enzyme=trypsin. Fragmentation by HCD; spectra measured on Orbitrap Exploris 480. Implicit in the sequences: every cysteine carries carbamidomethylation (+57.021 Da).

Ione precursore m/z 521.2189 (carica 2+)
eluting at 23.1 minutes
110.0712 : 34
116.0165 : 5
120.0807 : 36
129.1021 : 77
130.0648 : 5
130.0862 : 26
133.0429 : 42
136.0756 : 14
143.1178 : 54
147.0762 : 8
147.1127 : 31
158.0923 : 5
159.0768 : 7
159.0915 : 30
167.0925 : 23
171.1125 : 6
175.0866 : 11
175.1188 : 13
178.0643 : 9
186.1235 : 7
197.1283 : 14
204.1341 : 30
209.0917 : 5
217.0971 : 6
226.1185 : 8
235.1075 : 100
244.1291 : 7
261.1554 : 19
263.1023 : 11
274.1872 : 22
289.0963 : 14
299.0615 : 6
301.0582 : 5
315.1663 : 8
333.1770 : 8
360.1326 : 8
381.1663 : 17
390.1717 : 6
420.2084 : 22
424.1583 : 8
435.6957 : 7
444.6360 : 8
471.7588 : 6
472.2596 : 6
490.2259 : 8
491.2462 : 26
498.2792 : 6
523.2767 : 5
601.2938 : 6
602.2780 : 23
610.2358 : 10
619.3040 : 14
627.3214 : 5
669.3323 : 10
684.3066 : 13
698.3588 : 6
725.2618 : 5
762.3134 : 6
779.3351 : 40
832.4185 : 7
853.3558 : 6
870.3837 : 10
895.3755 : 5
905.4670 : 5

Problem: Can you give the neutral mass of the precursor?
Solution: Multiplying (m/z − 1.00728) by 2 gives a neutral mass of 1040.423 Da.

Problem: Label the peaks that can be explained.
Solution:
147.1127,y1
204.1341,y2
333.1770,y3
420.2084,y4
491.2462,y5
619.3040,y6
779.3351,y7
390.1717,y7^2
263.1023,b2
129.1021,y1-18
130.0862,y1-17
186.1235,y2-18
315.1663,y3-18
601.2938,y6-18
602.2780,y6-17
762.3134,y7-17
381.1663,y7-18^2
235.1075,a2
159.0768,int. AS
289.0963,int. CQ
360.1326,int. CQA
120.0807,imm F
133.0429,imm C(cam)

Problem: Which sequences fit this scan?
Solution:
1) DFCQASEGK, probability 99%

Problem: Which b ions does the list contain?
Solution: b2.

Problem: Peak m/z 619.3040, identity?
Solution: m/z 619.3040, ion y6, the last 6 residues (QASEGK), charge 1+.